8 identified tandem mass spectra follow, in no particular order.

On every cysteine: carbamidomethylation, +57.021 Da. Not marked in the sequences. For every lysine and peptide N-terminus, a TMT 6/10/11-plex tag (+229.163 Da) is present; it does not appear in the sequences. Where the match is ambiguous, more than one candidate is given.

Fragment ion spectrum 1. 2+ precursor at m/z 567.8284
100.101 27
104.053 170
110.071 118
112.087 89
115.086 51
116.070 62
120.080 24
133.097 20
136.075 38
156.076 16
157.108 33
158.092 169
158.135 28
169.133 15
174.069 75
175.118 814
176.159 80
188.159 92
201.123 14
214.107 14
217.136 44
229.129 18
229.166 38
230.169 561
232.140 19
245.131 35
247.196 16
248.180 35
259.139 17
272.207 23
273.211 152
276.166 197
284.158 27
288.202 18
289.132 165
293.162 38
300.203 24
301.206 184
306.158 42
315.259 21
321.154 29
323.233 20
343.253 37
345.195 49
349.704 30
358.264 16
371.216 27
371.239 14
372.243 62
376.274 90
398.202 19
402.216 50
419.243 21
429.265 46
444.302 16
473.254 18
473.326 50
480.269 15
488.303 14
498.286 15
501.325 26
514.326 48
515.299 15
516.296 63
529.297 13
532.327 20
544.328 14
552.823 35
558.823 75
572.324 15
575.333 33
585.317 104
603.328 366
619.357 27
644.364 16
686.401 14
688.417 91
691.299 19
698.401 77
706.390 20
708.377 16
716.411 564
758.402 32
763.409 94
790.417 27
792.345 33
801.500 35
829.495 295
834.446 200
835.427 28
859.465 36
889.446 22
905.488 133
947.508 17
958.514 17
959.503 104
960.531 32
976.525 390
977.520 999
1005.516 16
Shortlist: {"AAGSSLLMR": "almost certain"}
Matched intensity: 57%
Source protein: O-phosphoseryl-tRNA(Sec) selenium transferase (NEMVEDRAFT_v1g193980, A7SVD0)
Organism: Nematostella vectensis
Marked peaks: 175.118 (y1), 306.158 (y2), 419.243 (y3), 532.327 (y4), 619.357 (y5), 706.390 (y6), 763.409 (y7), 834.446 (y8), 301.206 (b1), 372.243 (b2), 429.265 (b3), 516.296 (b4), 603.328 (b5), 716.411 (b6), 829.495 (b7), 960.531 (b8), 157.108 (y1-H2O), 158.092 (y1-NH3), 289.132 (y2-NH3), 402.216 (y3-NH3), 515.299 (y4-NH3), 498.286 (b4-H2O), 585.317 (b5-H2O), 698.401 (b6-H2O), 273.211 (a1), 488.303 (a4), 575.333 (a5), 688.417 (a6), 801.500 (a7), 558.823 (precursor-H2O++), 201.123 (internal-SL), 217.136 (internal-LM-CO), 245.131 (internal-LM), 104.053 (immonium M), 112.087 (immonium R-NH3), 230.169 (tag ion)

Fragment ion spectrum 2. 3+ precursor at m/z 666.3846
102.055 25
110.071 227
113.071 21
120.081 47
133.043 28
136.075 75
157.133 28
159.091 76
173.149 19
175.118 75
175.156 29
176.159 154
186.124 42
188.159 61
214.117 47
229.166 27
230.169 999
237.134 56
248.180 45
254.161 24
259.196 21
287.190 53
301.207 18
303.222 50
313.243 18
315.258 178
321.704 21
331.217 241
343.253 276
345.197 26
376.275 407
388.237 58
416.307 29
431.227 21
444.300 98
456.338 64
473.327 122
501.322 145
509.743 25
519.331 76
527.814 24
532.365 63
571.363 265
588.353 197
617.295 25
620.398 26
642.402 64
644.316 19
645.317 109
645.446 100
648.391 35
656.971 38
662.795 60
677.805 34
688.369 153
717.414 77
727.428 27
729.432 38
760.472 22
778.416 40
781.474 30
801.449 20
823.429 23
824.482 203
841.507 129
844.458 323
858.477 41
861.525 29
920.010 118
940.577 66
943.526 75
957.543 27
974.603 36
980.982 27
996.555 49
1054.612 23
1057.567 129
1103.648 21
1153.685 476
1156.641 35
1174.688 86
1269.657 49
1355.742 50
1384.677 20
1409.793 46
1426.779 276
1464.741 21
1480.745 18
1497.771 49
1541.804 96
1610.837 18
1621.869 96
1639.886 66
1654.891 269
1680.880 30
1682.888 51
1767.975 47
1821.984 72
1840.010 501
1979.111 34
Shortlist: {"ILDASDVNVPRPDK": "almost certain"}
Matched intensity: 53%
Source protein: Calponin-homology (CH) domain-containing protein (NEMVEDRAFT_v1g141364, A7T157)
Organism: Nematostella vectensis
Marked peaks: 376.275 (y1), 588.353 (y3), 841.507 (y5), 940.577 (y6), 1054.612 (y7), 527.814 (y7++), 1153.685 (y8), 1355.742 (y10), 1426.779 (y11), 1541.804 (y12), 1654.891 (y13), 343.253 (b1), 456.338 (b2), 571.363 (b3), 642.402 (b4), 729.432 (b5), 844.458 (b6), 943.526 (b7), 1057.567 (b8), 1156.641 (b9), 1409.793 (b11), 1621.869 (b13), 727.428 (y4-NH3), 824.482 (y5-NH3), 315.258 (a1), 186.124 (internal-VN-CO), 214.117 (internal-VN), 254.161 (internal-PR), 230.169 (tag ion)

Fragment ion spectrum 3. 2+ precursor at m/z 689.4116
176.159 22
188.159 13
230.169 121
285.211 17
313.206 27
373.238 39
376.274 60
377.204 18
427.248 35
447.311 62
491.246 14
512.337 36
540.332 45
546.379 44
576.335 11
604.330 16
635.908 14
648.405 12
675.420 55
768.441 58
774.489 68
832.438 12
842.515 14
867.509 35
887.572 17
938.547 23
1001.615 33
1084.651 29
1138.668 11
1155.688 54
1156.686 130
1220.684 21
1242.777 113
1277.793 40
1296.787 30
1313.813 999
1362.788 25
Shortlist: {"M[+15.9949]NIVEVAK": "almost certain"}
Matched intensity: 31%
Source protein: FAS1 domain-containing protein (NEMVEDRAFT_v1g238669, A7RJ38)
Organism: Nematostella vectensis
Marked peaks: 376.274 (y1), 447.311 (y2), 546.379 (y3), 675.420 (y4), 774.489 (y5), 887.572 (y6), 1001.615 (y7), 377.204 (b1), 491.246 (b2), 604.330 (b3), 832.438 (b5), 427.248 (b2-CH4SO), 540.332 (b3-CH4SO), 768.441 (b5-CH4SO), 867.509 (b6-CH4SO), 938.547 (b7-CH4SO), 576.335 (a3), 230.169 (tag ion)

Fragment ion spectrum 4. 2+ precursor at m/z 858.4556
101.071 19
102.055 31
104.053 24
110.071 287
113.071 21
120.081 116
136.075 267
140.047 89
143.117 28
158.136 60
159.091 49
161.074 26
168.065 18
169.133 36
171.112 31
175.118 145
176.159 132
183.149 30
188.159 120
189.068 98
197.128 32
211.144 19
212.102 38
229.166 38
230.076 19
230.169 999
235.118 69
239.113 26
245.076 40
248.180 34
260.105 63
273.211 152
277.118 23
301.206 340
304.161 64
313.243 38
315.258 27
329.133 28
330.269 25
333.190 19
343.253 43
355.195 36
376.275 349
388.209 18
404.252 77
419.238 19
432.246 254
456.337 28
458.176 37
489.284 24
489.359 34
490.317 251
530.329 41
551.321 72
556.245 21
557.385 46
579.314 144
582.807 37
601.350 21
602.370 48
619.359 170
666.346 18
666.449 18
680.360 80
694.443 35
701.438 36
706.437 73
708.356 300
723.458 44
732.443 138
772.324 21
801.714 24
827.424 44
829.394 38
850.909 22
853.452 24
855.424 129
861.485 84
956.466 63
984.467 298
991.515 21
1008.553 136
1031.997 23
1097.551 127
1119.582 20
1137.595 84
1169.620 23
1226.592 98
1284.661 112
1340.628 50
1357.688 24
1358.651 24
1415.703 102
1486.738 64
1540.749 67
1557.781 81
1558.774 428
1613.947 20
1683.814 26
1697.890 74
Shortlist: {"AMFEFEIENK": "almost certain"}
Matched intensity: 57%
Marked peaks: 376.275 (y1), 490.317 (y2), 619.359 (y3), 732.443 (y4), 861.485 (y5), 1008.553 (y6), 1137.595 (y7), 1284.661 (y8), 1415.703 (y9), 301.206 (b1), 432.246 (b2), 579.314 (b3), 708.356 (b4), 855.424 (b5), 984.467 (b6), 1097.551 (b7), 1226.592 (b8), 1340.628 (b9), 601.350 (y3-H2O), 1119.582 (y7-H2O), 273.211 (a1), 404.252 (a2), 551.321 (a3), 680.360 (a4), 827.424 (a5), 956.466 (a6), 277.118 (internal-FE), 102.055 (immonium E), 104.053 (immonium M), 120.081 (immonium F), 230.169 (tag ion)

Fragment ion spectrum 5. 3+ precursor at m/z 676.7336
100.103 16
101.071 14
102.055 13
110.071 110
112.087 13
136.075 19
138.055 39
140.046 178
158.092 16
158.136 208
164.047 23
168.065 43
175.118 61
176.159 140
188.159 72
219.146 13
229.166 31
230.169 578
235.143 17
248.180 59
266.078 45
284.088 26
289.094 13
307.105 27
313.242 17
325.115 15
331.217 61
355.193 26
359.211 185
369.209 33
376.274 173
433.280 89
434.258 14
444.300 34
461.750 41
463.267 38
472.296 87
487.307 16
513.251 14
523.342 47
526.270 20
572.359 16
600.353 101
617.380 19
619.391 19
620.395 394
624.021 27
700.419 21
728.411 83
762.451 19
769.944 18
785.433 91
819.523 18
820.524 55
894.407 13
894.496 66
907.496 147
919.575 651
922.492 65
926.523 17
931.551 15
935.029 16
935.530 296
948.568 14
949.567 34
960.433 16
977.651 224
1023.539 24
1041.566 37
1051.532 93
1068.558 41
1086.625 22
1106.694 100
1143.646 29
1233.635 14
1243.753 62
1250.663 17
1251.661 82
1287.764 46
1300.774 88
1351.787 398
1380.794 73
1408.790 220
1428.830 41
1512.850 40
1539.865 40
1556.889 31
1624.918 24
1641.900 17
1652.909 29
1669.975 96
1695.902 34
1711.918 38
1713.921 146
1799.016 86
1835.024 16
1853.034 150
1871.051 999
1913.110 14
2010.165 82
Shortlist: {"ELQQGHEKPFK": "almost certain"}
Matched intensity: 40%
Source protein: alanine transaminase (NEMVEDRAFT_v1g236165, A7T0S1)
Organism: Nematostella vectensis
Marked peaks: 376.274 (y1), 523.342 (y2), 620.395 (y3), 977.651 (y4), 1106.694 (y5), 1243.753 (y6), 1300.774 (y7), 1428.830 (y8), 1556.889 (y9), 1669.975 (y10), 359.211 (b1), 472.296 (b2), 600.353 (b3), 728.411 (b4), 785.433 (b5), 922.492 (b6), 461.750 (b6++), 1051.532 (b7), 526.270 (b7++), 1408.790 (b8), 1652.909 (b10), 1539.865 (y9-NH3), 769.944 (y9-H2O++), 331.217 (a1), 444.300 (a2), 572.359 (a3), 700.419 (a4), 894.496 (a6), 1023.539 (a7), 1380.794 (a8), 1624.918 (a10), 101.071 (immonium Q), 102.055 (immonium E), 110.071 (immonium H), 230.169 (tag ion)

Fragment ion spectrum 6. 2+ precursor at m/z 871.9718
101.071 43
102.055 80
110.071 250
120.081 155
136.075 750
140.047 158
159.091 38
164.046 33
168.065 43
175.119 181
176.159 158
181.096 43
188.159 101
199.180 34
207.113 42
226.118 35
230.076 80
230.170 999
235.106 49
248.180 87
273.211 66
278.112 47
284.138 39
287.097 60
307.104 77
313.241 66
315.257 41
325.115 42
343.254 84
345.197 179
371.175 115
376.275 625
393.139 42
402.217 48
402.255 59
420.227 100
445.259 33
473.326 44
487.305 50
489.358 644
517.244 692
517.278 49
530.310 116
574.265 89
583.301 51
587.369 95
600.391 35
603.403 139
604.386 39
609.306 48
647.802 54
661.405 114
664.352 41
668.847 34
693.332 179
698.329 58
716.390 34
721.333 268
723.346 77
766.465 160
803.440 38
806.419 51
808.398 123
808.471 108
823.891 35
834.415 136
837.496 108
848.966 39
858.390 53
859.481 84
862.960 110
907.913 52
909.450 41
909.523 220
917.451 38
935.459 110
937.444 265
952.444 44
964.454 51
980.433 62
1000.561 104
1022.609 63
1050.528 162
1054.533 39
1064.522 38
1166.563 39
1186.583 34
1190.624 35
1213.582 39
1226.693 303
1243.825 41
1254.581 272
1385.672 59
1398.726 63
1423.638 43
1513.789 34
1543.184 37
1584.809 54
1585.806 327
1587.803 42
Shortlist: {"DGDGFITFGDLK": "almost certain"}
Matched intensity: 46%
Source protein: EF-hand domain-containing protein (NEMVEDRAFT_v1g236522, A7RPP0)
Organism: Nematostella vectensis
Marked peaks: 376.275 (y1), 489.358 (y2), 604.386 (y3), 661.405 (y4), 808.471 (y5), 909.523 (y6), 1022.609 (y7), 1226.693 (y9), 345.197 (b1), 402.217 (b2), 517.244 (b3), 574.265 (b4), 721.333 (b5), 834.415 (b6), 935.459 (b7), 1254.581 (b10), 917.451 (b7-H2O), 1064.522 (b8-H2O), 806.419 (a6), 862.960 (precursor-H2O++), 230.076 (internal-GDG), 120.081 (immonium F), 230.170 (tag ion)

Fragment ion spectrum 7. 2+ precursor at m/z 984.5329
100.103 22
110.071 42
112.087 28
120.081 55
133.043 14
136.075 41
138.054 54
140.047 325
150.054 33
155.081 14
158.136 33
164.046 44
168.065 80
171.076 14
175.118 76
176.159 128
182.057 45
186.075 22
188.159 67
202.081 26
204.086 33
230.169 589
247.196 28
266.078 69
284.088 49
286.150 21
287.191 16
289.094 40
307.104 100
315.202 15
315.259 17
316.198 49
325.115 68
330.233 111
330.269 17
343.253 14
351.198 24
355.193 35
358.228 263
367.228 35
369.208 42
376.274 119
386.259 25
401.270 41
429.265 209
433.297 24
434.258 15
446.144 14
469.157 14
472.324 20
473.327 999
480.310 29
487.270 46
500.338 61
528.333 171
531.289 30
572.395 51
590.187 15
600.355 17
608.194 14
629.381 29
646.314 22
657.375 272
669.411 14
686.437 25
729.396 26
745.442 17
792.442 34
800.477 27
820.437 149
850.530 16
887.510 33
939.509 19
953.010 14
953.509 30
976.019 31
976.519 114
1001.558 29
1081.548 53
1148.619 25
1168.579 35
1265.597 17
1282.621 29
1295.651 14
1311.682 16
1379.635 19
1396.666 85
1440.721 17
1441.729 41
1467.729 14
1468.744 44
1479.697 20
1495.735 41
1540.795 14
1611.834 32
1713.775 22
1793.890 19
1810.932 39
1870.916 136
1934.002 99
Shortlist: {"QAVEYFNSNNVPK": "almost certain"}
Matched intensity: 58%
Source protein: Enolase 4 (NEMVEDRAFT_v1g238485, A7RIB6)
Organism: Nematostella vectensis
Marked peaks: 376.274 (y1), 473.327 (y2), 572.395 (y3), 686.437 (y4), 800.477 (y5), 887.510 (y6), 1001.558 (y7), 1148.619 (y8), 1311.682 (y9), 1440.721 (y10), 358.228 (b1), 429.265 (b2), 528.333 (b3), 657.375 (b4), 820.437 (b5), 1081.548 (b7), 1168.579 (b8), 1282.621 (b9), 1396.666 (b10), 1495.735 (b11), 669.411 (y4-NH3), 1265.597 (b9-NH3), 1379.635 (b10-NH3), 330.233 (a1), 401.270 (a2), 500.338 (a3), 629.381 (a4), 792.442 (a5), 1467.729 (a11), 976.019 (precursor-NH3++), 202.081 (internal-NS), 120.081 (immonium F), 136.075 (immonium Y), 230.169 (tag ion)

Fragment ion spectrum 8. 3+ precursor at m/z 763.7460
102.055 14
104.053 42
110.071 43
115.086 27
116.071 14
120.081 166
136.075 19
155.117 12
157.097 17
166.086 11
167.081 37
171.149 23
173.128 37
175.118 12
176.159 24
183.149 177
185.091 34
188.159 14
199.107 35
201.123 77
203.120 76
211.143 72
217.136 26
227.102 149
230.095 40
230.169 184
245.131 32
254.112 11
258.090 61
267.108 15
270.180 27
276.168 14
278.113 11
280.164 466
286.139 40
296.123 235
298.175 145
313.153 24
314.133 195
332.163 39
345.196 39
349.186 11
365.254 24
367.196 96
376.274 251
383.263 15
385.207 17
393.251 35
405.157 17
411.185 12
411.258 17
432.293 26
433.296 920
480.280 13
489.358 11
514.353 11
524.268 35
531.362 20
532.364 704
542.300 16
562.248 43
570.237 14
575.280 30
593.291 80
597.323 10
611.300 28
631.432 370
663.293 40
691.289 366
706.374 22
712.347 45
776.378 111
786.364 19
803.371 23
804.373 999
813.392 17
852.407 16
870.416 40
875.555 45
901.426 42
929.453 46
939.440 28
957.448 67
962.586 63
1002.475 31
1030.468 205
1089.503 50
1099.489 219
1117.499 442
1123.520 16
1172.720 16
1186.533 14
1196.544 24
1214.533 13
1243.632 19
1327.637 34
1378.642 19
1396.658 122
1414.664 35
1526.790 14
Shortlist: {"DGCELPESPISIMVVGK": "almost certain"}
Matched intensity: 83%
Source protein: Calponin-homology (CH) domain-containing protein (NEMVEDRAFT_v1g239614, A7RNL3)
Organism: Nematostella vectensis
Marked peaks: 376.274 (y1), 433.296 (y2), 532.364 (y3), 631.432 (y4), 875.555 (y6), 962.586 (y7), 1172.720 (y9), 345.196 (b1), 562.248 (b3), 691.289 (b4), 804.373 (b5), 901.426 (b6), 1030.468 (b7), 1117.499 (b8), 1327.637 (b10), 1414.664 (b11), 514.353 (y3-H2O), 786.364 (b5-H2O), 1099.489 (b8-H2O), 1196.544 (b9-H2O), 1396.658 (b11-H2O), 663.293 (a4), 776.378 (a5), 1002.475 (a7), 1089.503 (a8), 157.097 (internal-VG), 167.081 (internal-SP-H2O), 173.128 (internal-IS-CO), 183.149 (internal-LP-CO), 185.091 (internal-SP), 199.107 (internal-PE-CO), 201.123 (internal-IS), 211.143 (internal-LP), 217.136 (internal-IM-CO), 227.102 (internal-PE), 245.131 (internal-IM), 280.164 (internal-SPI-H2O), 296.123 (internal-PES-H2O), 298.175 (internal-SPI), 314.133 (internal-PES), 332.163 (internal-SIM), 385.207 (internal-SPIS), 411.185 (internal-PESP), 411.258 (internal-PISI), 524.268 (internal-PESPI), 542.300 (internal-PISIM), 611.300 (internal-PESPIS), 102.055 (immonium E), 104.053 (immonium M), 230.169 (tag ion)

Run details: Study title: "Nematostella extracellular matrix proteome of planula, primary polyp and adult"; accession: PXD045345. Organism of origin: Nematostella vectensis. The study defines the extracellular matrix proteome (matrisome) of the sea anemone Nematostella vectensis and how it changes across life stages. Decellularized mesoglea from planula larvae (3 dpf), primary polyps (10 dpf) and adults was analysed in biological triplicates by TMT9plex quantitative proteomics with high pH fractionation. The protease used was trypsin. Spectra were acquired on Q Exactive.